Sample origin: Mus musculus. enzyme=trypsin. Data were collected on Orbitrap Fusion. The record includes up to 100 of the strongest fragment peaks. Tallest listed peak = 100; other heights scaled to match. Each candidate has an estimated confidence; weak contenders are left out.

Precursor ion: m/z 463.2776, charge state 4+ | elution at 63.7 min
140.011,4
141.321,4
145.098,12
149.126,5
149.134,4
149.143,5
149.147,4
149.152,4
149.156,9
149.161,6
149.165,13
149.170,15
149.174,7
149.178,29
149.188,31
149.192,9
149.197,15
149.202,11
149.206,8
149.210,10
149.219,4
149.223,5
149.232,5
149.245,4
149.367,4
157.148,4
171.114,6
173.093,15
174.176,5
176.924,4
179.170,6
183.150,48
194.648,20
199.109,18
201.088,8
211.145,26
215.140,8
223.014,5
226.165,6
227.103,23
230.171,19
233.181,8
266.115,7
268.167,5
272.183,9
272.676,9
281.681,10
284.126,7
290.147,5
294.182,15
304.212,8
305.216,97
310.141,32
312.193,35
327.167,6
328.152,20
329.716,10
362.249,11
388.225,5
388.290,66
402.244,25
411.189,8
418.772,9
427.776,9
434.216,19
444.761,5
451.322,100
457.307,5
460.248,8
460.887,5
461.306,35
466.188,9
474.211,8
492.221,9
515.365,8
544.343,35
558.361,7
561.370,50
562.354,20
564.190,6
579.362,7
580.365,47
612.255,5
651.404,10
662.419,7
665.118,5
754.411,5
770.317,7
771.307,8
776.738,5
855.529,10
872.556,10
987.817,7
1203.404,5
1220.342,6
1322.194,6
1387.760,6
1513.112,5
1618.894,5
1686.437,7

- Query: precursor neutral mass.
  Result 1849.081 Da; calc: (m/z − 1.00728) × 4.

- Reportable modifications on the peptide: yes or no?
  Affirmative: a TMTpro tag on K2 and a TMTpro tag on K11.

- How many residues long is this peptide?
  Length: 11 residues.

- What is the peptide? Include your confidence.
  QK(+304.21)PITPETAEK(+304.21) (high, 99%)

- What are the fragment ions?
  - y(1), 451.322
- cleaved tag, 305.216
- b(2), 561.370
- y(2), 580.365
- internal PIT, 312.193
- b(2)-NH3, 544.343
- internal TPE-H2O, 310.141
- internal TPE, 328.152
- y(2)-H2O, 562.354
- internal PIT-H2O, 294.182
- b(3)^2, 329.716
- y(3), 651.404
- y(2)-H2O^2, 281.681
- b(5)-NH3, 855.529
- b(5), 872.556
- b(2)-NH3^2, 272.676
- b(2)-H2O^2, 272.183
- b(5)-H2O^2, 427.776
- y(1)^2, 226.165

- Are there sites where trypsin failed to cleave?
  Missed cleavages: none.

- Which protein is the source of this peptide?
  Cell division control protein 42 homolog (Cdc42, P60766), residues 134 to 144.

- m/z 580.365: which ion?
  m/z 580.365, ion y(2), the last 2 residues (EK), charge 1+.